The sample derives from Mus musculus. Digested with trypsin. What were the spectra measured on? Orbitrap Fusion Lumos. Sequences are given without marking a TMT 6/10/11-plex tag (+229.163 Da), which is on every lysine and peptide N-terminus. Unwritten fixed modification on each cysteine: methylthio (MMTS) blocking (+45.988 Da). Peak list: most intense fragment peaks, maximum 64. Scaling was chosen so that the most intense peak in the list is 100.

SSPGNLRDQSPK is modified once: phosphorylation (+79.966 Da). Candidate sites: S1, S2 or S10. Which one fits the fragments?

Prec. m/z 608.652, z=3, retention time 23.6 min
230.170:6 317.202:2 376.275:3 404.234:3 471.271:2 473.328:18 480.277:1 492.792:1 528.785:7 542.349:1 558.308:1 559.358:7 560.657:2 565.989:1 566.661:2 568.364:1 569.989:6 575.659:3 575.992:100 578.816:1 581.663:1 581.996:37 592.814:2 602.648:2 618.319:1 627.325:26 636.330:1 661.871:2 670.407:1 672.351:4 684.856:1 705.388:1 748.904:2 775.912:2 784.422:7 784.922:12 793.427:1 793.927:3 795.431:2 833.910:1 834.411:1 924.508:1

It sits on S10: SSPGNLRDQS[Phospho]PK. A modification at S10 accounts for b2 at 404.234, b8²⁺ at 528.785 and b5 at 672.351, whereas one at S2 does not. There is a fit between b2 at 404.234, b8²⁺ at 528.785 and b5 at 672.351 and S10, and none between b2 at 404.234, b8²⁺ at 528.785 and b5 at 672.351 and S1.

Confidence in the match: high
Fragment ions: prec-H3PO4³⁺ (575.992); b10-H3PO4²⁺ (627.325); y2 (473.328); b8²⁺ (528.785); cleaved tag (230.170); b5 (672.351); y1 (376.275); b2 (404.234); prec-H2O³⁺ (602.648); b9²⁺ (592.814); b7²⁺ (471.271); y10-H3PO4²⁺ (661.871); b1 (317.202); y11-H3PO4²⁺ (705.388); y4-H3PO4 (670.407); y3-H3PO4 (542.349); b4 (558.308); b7-NH3 (924.508)